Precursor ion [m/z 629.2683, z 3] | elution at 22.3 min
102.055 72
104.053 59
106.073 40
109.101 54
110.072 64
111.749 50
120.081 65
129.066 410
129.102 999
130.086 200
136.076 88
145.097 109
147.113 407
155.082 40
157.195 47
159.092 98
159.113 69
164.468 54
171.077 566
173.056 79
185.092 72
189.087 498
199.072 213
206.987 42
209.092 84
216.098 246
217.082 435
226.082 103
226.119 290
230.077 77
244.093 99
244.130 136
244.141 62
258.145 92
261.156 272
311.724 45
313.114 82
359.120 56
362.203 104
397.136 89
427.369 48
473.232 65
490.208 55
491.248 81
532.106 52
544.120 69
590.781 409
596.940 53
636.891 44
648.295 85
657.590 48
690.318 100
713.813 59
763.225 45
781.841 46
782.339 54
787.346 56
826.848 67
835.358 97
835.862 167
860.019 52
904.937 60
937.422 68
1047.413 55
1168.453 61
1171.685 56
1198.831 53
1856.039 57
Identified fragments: y1 +K = 147.11; y2 +N = 261.16; y3 +T = 362.20; y4 +E = 491.25; y8 = 937.42; y10++ +SR = 590.78; y11++ +D = 648.30; y12++ +M = 713.81; y14++ +NE = 835.36; b2 +TD = 217.08; y1-H2O = 129.10; y1-NH3 = 130.09; y2-NH3 = 244.13; y4-H2O = 473.23; y14-NH3++ = 826.85; b2-H2O = 199.07; b3-H2O = 313.11; a2 = 189.09; int(DNE) = 359.12; int(MDSR) = 490.21; imm E = 102.06; imm M = 104.05; imm F = 120.08; y14++ isotope = 835.86
Plausible peptides: {"TDNEMDSRPSFDETNK": "99%"}
Elemental formula: C75H116N22O33S | Theoretical neutral mass: 1884.7796 Da | Precursor mass error: +1.8 ppm | Bond coverage: 9 of 15 | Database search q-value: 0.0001 | Source protein: Ileal sodium/bile acid cotransporter (Slc10a2, P70172) | Protein positions: 326-341 | Neutral mass: 1884.783 Da | Stretches of unproven order: T1-D2, N3-E4, S7-R8, P9-D12

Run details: Sample from Mus musculus. Experimental condition: fraction: SAX fraction pH 3. Enzyme: trypsin. Dissociation method: HCD.